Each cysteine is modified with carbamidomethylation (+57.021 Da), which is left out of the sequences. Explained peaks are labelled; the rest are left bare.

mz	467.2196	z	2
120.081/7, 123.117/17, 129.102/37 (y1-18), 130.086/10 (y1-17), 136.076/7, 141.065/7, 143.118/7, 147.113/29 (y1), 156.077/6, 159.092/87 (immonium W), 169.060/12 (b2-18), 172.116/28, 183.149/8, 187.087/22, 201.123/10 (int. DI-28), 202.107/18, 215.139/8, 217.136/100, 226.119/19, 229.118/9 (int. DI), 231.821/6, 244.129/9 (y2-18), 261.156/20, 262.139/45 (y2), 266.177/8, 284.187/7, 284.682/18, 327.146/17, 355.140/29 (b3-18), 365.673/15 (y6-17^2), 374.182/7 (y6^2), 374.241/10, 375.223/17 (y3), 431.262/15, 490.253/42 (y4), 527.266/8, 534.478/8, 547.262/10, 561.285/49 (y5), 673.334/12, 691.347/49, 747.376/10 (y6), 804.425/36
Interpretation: EGWADIDK (confident)
Modified residues: none | Molecular formula: C41H60N10O15 | Calculated monoisotopic mass: 932.4240 Da | Error: +0.7 ppm | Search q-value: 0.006 | Source protein: RNA 2'-phosphotransferase (kptA, P39380) | Location: 34-41 | Observed mass: 932.425 Da | Order not fixed by the main ion series: E1-G2

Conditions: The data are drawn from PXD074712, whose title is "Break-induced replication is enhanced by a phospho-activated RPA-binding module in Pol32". Species in the dataset: Escherichia coli and Saccharomyces cerevisiae. Recorded for this sample: material: recombinant Trx-Pol32 RBM (aa 248-264) fusion protein expressed in E. coli; treatment: in vitro kinase reaction with TAP-tagged Rim11. Cleavage enzyme: trypsin. For these measurements the instrument was Orbitrap Exploris 480 and fragmentation was done by HCD.